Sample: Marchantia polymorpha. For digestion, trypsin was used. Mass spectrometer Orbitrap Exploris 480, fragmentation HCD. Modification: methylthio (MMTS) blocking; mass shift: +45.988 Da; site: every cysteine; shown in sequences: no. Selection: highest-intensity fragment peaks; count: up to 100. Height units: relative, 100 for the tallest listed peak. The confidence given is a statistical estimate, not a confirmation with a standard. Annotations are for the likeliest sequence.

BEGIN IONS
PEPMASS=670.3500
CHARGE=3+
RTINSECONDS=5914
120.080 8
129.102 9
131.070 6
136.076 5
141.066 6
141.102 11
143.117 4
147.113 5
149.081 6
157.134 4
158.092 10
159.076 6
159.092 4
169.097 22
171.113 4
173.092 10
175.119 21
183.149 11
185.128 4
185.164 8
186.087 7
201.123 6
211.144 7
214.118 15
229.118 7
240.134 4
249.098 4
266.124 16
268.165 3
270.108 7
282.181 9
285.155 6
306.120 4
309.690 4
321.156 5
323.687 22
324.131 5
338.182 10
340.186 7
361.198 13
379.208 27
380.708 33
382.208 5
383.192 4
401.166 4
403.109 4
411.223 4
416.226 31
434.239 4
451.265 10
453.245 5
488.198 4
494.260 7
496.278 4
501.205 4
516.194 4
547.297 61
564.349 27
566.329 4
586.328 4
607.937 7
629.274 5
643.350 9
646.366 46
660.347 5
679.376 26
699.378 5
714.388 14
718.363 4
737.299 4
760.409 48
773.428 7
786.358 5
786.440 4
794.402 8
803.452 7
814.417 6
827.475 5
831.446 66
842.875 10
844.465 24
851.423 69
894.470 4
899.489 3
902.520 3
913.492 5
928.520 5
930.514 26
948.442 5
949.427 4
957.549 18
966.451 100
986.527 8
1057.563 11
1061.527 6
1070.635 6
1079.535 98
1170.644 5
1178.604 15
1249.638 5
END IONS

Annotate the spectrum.
175.119 → y1 +R
338.182 → y2 +Y
451.265 → y3 +I
564.349 → y4 +I
679.376 → y5 +D
794.402 → y6 +D
851.423 → y7 +G
966.451 → y8 +D
1079.535 → y9 +I
1178.604 → y10 +V
1249.638 → y11 +A
266.124 → b2 +HQ
379.208 → b3 +L
547.297 → b5 +PA
646.366 → b6 +V
323.687 → b6^2+
760.409 → b7 +N
380.708 → b7^2+
831.446 → b8 +A
416.226 → b8^2+
930.514 → b9 +V
158.092 → y1-NH3
321.156 → y2-NH3
434.239 → y3-NH3
948.442 → y8-H2O
949.427 → y8-NH3
1061.527 → y9-H2O
249.098 → b2-NH3
361.198 → b3-H2O
814.417 → b8-NH3
913.492 → b9-NH3
803.452 → a8
902.520 → a9
141.102 → int(PA-CO)
143.117 → int(AV-CO)
169.097 → int(PA)
171.113 → int(AV)
183.149 → int(LP-CO)
186.087 → int(NA)
201.123 → int(ID-CO)
211.144 → int(LP)
214.118 → int(VN)
229.118 → int(ID)
268.165 → int(PAV)
282.181 → int(LPA)
285.155 → int(AVN)
382.208 → int(PAVN)
401.166 → int(IDGD)
403.109 → int(DGDD)
453.245 → int(PAVNA)
136.076 → immonium Y

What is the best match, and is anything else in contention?
HQLPAVNAVIDGDDIIYR
Reliability: 0.99

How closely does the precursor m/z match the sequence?
The m/z calculates to 670.3532, so the error is -4.8 ppm.

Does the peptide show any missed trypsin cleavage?
None present.